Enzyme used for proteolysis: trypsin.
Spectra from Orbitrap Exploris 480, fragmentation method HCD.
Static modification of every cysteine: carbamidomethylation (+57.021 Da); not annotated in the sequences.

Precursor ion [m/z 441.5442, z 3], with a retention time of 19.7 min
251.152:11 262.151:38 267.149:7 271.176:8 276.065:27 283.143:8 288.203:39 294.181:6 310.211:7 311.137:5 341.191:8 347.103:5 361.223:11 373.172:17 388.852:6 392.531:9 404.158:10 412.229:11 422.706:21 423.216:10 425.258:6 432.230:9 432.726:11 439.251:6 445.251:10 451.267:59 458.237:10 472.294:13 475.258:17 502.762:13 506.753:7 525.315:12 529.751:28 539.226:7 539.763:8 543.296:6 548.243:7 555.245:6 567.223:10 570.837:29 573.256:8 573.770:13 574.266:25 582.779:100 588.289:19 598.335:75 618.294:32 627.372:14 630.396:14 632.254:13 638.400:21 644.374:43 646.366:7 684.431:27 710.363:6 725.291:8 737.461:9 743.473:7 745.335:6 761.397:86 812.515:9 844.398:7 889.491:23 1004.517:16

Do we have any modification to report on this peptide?
No modifications to list.

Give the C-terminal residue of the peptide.
R, that is, arginine.

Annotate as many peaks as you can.
288.203 -> y2; 451.267 -> y3; 598.335 -> y4; 761.397 -> y5; 889.491 -> y6; 445.251 -> y6^2+; 1004.517 -> y7; 502.762 -> y7^2+; 582.779 -> y8^2+; 388.852 -> y8^3+; 618.294 -> y9^2+; 725.291 -> b6; 271.176 -> y2-NH3; 573.770 -> y8-H2O^2+; 574.266 -> y8-NH3^2+; 276.065 -> CD internal; 283.143 -> YF-CO internal; 311.137 -> YF internal; 347.103 -> ACD internal; 404.158 -> CDK internal; 567.223 -> CDKY internal

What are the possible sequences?
SACDKYFYLR (99%)